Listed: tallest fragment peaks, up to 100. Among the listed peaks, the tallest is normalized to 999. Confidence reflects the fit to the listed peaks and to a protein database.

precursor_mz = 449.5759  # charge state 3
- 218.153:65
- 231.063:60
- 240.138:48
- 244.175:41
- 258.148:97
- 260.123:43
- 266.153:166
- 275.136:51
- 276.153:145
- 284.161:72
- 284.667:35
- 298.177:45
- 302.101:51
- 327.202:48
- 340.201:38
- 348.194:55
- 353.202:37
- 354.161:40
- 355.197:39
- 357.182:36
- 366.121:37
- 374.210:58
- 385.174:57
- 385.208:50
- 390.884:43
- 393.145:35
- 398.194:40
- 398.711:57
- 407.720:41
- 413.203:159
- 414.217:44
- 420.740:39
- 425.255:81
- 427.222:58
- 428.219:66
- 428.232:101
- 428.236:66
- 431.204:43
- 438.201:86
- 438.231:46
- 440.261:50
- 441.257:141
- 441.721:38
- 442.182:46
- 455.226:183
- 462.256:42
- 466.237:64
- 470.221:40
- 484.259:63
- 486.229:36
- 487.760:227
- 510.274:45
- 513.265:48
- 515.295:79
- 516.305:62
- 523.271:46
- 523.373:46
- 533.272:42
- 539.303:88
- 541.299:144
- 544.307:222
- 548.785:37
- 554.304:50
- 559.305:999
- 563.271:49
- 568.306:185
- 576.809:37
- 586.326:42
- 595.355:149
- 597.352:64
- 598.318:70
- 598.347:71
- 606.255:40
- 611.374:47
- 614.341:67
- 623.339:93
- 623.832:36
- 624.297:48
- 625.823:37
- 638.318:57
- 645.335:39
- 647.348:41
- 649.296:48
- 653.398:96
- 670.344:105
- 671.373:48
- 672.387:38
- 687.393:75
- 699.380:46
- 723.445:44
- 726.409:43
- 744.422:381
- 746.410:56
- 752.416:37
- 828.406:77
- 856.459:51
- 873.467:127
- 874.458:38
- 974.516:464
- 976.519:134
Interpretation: TGTITEGKPSVEK (prob. 0.99)
Molecular formula: C57H99N15O22; Share of listed intensity explained: 42%; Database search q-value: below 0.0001; Precursor neutral mass: 1345.706 Da; Residues whose order the peaks leave open: G2-T3, S10-V11, E12-K13
Peak annotations: 276.153 [y2] | 462.256 [y4] | 559.305 [y5] | 687.393 [y6] | 744.422 [y7] | 873.467 [y8] | 974.516 [y9] | 487.760 [y9++] | 544.307 [y10++] | 623.339 [y12++] | 260.123 [b3] | 258.148 [y2-H2O] | 541.299 [y5-H2O] | 726.409 [y7-H2O] | 428.232 [y8-H2O++] | 614.341 [y12-H2O++] | 355.197 [b4-H2O] | 284.161 [internal PSV] | 413.203 [internal PSVE]

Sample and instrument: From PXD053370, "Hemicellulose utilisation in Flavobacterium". Sample species: Flavobacterium sp. F52. Enzyme: trypsin. Run on Orbitrap Fusion.